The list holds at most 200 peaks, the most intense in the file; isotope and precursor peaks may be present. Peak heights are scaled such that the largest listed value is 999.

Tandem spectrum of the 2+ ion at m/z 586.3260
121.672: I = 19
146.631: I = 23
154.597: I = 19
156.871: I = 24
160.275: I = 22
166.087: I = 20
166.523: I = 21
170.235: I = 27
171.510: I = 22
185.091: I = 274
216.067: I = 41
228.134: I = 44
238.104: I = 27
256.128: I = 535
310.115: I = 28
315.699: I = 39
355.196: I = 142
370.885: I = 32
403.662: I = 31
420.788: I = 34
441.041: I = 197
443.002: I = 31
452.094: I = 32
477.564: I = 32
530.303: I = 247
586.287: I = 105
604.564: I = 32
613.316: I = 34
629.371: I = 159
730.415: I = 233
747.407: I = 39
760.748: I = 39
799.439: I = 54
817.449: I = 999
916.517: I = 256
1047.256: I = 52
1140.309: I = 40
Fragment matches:
y5 530.303
y6 +V 629.371
y7 +T 730.415
y8 +S 817.449
y9 +V 916.517
b2 +(ac)-AA 185.091
b3 +A 256.128
b4 +V 355.196
y8-H2O 799.439
a3 228.134
Best match: (ac)-AAAVSTVGAINR
Certainty: very high, 99%
Formula: C49H86N16O17
Calculated mass: 1170.6357 Da
Intensity explained: 73%
Bonds covered: 6 of 11
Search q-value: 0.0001
Observed mass: 1170.637 Da

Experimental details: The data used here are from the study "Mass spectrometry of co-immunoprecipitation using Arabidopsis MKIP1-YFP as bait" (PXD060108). Source species: Arabidopsis thaliana. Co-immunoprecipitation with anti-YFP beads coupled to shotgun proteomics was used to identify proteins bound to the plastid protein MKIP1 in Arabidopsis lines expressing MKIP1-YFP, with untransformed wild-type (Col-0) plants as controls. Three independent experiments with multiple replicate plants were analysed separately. Conditions of this sample: strain: Col-0; extract: anti-YFP co-immunoprecipitate. Protease used: trypsin. Source instrument: Q Exactive. These are deconvoluted peaks, so an ion of higher charge, the precursor included, can appear at its 1+ m/z.